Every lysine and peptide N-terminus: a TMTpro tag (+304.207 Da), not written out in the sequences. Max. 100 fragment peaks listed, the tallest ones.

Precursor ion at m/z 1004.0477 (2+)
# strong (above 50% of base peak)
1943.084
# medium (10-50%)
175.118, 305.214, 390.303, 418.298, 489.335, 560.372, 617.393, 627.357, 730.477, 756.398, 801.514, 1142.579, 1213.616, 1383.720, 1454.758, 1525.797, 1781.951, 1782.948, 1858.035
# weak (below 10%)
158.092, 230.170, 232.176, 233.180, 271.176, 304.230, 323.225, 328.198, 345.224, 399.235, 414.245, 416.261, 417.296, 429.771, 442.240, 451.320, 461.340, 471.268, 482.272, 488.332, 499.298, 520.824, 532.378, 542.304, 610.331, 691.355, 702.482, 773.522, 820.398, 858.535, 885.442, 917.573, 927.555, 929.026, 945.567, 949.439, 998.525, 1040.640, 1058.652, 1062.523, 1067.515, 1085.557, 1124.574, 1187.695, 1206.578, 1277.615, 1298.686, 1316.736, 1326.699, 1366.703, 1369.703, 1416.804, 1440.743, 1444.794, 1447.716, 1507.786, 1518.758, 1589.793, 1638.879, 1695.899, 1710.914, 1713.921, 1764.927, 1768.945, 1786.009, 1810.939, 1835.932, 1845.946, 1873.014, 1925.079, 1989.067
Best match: LAAGLAGSLEEQM(+15.99)AGLR
Certainty: 0.99
Mods: oxidation on M13
Error: +0.9 ppm
Explained intensity: 64%
Backbone bonds with an ion: 15 of 16
Taxon: Mus musculus
Residues whose order the peaks leave open: G15-L16
Annotation: b1 = 418.298, y16-CH4SO = 1525.797, b2 = 489.335, y14-CH4SO = 1383.720, a1 = 390.303, b4 = 617.393, y15-CH4SO = 1454.758, b5 = 730.477, b3 = 560.372, y11-CH4SO = 1142.579, y12-CH4SO = 1213.616, cleaved tag = 305.214, b6 = 801.514, y6-CH4SO = 627.357, y7-CH4SO = 756.398, y1 = 175.118, a5 = 702.482, b8 = 945.567, y4 = 416.261, b10 = 1187.695, b11 = 1316.736, y13-CH4SO = 1326.699, y16 = 1589.793, y11 = 1206.578, y3 = 345.224, y12 = 1277.615, b7 = 858.535, y14 = 1447.716, y15 = 1518.758, y8-CH4SO = 885.442, y9-CH4SO = 998.525, y10-CH4SO = 1085.557, y5-CH4SO = 499.298, y6 = 691.355, y7 = 820.398, b9 = 1058.652, b8-H2O = 927.555, a3 = 532.378, b12 = 1444.794, b9-H2O = 1040.640, a2 = 461.340, y3-NH3 = 328.198, a8 = 917.573, y1-NH3 = 158.092, y4-NH3 = 399.235, a12 = 1416.804, y8 = 949.439, a6 = 773.522, y2-NH3 = 271.176, y9 = 1062.523

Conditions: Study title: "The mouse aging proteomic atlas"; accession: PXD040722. Sample species: Mus musculus. Sample details: strain: C57BL/6J; genotype: wild type; mixed in run: ages 6, 15, 24 and 30 months. Protease for the digest: trypsin. The instrument in this experiment was Orbitrap Fusion Lumos.